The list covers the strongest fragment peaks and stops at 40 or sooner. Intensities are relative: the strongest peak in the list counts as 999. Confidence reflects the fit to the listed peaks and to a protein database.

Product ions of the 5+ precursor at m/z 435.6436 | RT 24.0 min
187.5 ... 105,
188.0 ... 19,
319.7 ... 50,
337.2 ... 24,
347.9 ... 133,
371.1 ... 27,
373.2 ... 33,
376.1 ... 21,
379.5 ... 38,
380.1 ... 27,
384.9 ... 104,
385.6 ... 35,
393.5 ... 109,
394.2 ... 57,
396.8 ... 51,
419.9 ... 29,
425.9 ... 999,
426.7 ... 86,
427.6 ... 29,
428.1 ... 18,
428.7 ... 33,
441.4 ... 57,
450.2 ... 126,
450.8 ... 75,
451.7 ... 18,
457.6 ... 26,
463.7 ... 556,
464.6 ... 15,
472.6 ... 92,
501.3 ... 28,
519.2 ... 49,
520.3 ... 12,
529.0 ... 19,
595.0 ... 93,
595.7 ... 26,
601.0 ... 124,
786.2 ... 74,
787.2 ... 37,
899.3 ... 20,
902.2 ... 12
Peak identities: -
Interpretation: none found

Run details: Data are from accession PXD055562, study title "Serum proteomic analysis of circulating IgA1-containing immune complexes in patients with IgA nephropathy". The sample was obtained from Homo sapiens. Proteolysis was carried out with trypsin. Acquisition was done on LTQ Orbitrap Velos. Low-resolution MS/MS; allow 0.5 m/z on fragment masses.